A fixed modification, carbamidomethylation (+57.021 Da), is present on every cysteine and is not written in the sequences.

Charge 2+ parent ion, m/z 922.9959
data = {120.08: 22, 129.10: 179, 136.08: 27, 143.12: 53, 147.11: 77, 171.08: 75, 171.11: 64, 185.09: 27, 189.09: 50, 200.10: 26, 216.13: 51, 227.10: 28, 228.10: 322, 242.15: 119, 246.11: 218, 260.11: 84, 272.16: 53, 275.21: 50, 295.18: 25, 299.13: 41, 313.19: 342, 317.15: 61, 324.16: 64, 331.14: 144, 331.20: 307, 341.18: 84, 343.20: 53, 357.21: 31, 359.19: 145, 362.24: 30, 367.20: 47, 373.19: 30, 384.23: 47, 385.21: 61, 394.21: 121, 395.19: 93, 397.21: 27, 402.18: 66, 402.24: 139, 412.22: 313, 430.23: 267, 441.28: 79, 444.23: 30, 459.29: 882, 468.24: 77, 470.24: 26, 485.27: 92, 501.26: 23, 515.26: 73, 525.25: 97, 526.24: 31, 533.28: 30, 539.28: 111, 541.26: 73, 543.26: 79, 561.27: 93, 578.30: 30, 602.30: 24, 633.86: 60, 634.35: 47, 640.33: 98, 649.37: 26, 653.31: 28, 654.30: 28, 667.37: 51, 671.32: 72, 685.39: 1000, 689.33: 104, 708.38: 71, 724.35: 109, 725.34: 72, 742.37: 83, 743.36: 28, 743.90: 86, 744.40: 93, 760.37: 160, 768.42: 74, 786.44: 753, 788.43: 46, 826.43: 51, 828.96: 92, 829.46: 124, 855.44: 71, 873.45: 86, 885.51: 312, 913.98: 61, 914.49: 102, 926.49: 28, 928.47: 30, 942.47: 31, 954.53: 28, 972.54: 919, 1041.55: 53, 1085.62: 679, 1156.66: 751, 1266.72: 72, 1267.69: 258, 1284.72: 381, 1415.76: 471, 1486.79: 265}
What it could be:
#1 STGLAMQALSVTPEPSKK, 99%
Elemental formula: C79H137N21O27S | Error: +3.2 ppm | Bond coverage: 15 of 17 | Species: Homo sapiens | Measured neutral mass: 1843.977 Da | Order not shown by the fragments: S1-T2, P13-E14
Assignments: y1-H2O 129.10 | int(GL-CO) 143.12 | y1 147.11 | b2-H2O 171.08 | int(GL) 171.11 | int(PS) 185.09 | b2 189.09 | int(QA) 200.10 | int(SK) 216.13 | int(PE) 227.10 | b3-H2O 228.10 | int(GLA) 242.15 | b3 246.11 | int(MQ) 260.11 | int(TGL) 272.16 | y2 275.21 | int(QAL) 313.19 | int(PEP) 324.16 | int(AMQ) 331.14 | a4 331.20 | b4-H2O 341.18 | int(TGLA) 343.20 | b4 359.19 | y3 362.24 | int(GLAM) 373.19 | int(SVTP) 385.21 | int(AMQA) 402.18 | a5 402.24 | b5-H2O 412.22 | b5 430.23 | y4-H2O 441.28 | int(LAMQ) 444.23 | y4 459.29 | a6 533.28 | int(PEPSK) 539.28 | b6-H2O 543.26 | b6 561.27 | y12-H2O^2+ 633.86 | y12-NH3^2+ 634.35 | y6-H2O 667.37 | b7-H2O 671.32 | y6 685.39 | b7 689.33 | y13^2+ 708.38 | y14^2+ 743.90 | y14^2+ M+1 744.40 | b8 760.37 | y7-H2O 768.42 | y7 786.44 | y16^2+ 828.96 | y16^2+ M+1 829.46 | b9-H2O 855.44 | b9 873.45 | y8 885.51 | precursor-H2O^2+ 913.98 | precursor-NH3^2+ 914.49 | b10-H2O 942.47 | y9-H2O 954.53 | y9 972.54 | b11-H2O 1041.55 | y10 1085.62 | y11 1156.66 | y12-H2O 1266.72 | y12-NH3 1267.69 | y12 1284.72 | y13 1415.76 | y14 1486.79

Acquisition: Source organism: Homo sapiens. Fragmentation: HCD.